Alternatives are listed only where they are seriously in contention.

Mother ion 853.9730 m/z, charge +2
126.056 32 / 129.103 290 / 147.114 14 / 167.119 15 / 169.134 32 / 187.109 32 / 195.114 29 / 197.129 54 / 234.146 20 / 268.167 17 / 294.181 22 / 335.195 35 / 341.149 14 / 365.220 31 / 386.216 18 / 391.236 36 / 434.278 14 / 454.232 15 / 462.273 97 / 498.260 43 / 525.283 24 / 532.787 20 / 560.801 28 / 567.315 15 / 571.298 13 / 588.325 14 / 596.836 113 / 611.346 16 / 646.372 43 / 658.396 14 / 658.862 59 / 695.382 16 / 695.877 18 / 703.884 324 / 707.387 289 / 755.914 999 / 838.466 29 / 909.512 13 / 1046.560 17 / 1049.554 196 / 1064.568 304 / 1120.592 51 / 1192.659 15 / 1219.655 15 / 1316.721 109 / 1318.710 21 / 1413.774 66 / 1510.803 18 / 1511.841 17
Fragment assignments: 386.216 [y4], 571.298 [y7], 838.466 [y10], 1049.554 [y13], 525.283 [y13(2+)], 1120.592 [y14], 560.801 [y14(2+)], 1219.655 [y15], 1316.721 [y16], 658.862 [y16(2+)], 1413.774 [y17], 707.387 [y17(2+)], 755.914 [y18(2+)], 197.129 [b2], 294.181 [b3], 391.236 [b4], 658.396 [b7], 169.134 [a2], 167.119 [int. PP-28], 195.114 [int. PP], 268.167 [int. PVA], 365.220 [int. PPVA], 462.273 [int. PPPVA]
Proposed peptide: PVPPPVAPGGPGLGGAPGGR
Match probability: 90%
Modifications: none
Molecular formula: C77H123N23O21
Monoisotopic mass: 1705.9264 Da
Error: +3.0 ppm
Cleavages seen: 9 of 19
From protein: MAP kinase-activated protein kinase 3 (MAPKAPK3, Q16644)
Organism: Homo sapiens
Observed mass: 1705.931 Da

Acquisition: Sample source (organism): Homo sapiens. Dissociation method: HCD.